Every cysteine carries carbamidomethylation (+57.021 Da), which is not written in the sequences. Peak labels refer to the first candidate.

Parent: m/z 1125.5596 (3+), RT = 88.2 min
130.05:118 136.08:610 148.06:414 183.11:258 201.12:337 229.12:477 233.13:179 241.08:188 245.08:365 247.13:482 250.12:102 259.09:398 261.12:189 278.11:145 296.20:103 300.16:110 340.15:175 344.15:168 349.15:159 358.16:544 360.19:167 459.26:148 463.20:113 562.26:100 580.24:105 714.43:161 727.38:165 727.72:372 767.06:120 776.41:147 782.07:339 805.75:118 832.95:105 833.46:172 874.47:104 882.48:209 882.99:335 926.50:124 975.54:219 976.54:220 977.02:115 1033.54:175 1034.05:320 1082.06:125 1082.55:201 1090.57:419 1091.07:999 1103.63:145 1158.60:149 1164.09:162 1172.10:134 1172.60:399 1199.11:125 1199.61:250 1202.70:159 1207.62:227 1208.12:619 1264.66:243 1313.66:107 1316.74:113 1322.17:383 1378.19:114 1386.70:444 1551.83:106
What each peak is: 1091.07 -> b19++ iso1; 1208.12 -> b21++ iso1; 136.08 -> Imm-Y; 358.16 -> y3-H2O; 247.13 -> y2; 229.12 -> y2-H2O; 1090.57 -> b19++; 148.06 -> y1; 882.99 -> b15++ iso1; 1034.05 -> b18++ iso1; 1199.61 -> b21-NH3++ iso1; 1207.62 -> b21++; 976.54 -> b8 iso1; 975.54 -> b8; 882.48 -> b15++; 1082.55 -> b19-NH3++ iso1; 261.12 -> b2; 233.13 -> a2; 1033.54 -> b18++; 833.46 -> b14++ iso1; 344.15 -> internal DEV; 360.19 -> b3; 714.43 -> b6; 349.15 -> internal NYA; 1202.70 -> b10; 459.26 -> b4; 1103.63 -> b9; 1172.10 -> b20++; 1199.11 -> b21-NH3++; 1082.06 -> b19-NH3++; 130.05 -> y1-H2O; 1316.74 -> b11; 300.16 -> internal ALD; 832.95 -> b14++; 296.20 -> internal PVV
Hits: {"YPVVVRFNKVNYANVSTNNYALDEVEEVE": "99%"}
Intensity explained: 61%
Cleavages seen: 16 of 28
Protein: Uncharacterized protein (KIW84_061780, A0A9D4W584)
Position in protein: 116-144
Organism: Pisum sativum
Neutral mass: 3373.657 Da

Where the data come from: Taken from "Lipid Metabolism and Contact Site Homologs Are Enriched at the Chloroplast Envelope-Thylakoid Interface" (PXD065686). This one is from Lathyrus oleraceus. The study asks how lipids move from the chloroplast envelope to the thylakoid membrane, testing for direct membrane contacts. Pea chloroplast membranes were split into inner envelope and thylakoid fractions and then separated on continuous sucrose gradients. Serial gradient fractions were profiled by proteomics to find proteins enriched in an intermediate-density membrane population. Sample details: material: chloroplast membrane fraction; extract: sucrose gradient membrane fraction, in-gel tryptic digest. Digestion enzyme: trypsin. Analysis was carried out on Orbitrap Eclipse.